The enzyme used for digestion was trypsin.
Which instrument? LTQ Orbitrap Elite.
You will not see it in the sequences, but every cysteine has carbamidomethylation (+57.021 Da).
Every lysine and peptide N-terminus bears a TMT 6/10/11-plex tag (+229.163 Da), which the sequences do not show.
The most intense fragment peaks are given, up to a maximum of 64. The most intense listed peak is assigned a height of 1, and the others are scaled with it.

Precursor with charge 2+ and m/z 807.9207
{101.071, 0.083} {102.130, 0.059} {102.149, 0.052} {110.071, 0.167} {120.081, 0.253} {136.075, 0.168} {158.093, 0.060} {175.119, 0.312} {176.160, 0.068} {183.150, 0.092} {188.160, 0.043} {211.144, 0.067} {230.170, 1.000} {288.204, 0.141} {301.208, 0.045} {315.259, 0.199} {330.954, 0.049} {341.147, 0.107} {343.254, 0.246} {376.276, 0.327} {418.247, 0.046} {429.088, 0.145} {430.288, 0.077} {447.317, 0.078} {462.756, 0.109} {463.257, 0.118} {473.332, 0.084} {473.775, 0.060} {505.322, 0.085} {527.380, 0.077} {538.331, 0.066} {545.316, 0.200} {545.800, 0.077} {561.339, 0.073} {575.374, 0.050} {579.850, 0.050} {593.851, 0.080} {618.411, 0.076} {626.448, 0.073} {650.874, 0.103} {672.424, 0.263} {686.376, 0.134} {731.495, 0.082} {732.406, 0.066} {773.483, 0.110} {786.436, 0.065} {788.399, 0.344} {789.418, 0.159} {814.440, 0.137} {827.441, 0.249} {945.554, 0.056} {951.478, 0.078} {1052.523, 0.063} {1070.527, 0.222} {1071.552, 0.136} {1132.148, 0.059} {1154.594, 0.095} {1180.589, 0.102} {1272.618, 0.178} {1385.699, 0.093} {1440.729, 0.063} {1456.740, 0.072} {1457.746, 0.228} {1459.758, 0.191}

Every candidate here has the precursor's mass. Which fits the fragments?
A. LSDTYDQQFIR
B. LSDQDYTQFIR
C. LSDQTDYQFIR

Chosen: B (LSDQDYTQFIR). b and y ions matched: 9 for A, 12 for B and 9 for C.

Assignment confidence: 0.99
Assignments: 175.119 = y1, 288.204 = y2, 827.441 = y6, 1070.527 = y8, 343.254 = b1, 430.288 = b2, 545.316 = b3, 788.399 = b5, 951.478 = b6, 1052.523 = b7, 1180.589 = b8, 1440.729 = b10, 158.093 = y1-NH3, 418.247 = y3-NH3, 315.259 = a1, 101.071 = imm(Q), 120.081 = imm(F), 136.075 = imm(Y), 230.170 = whole tag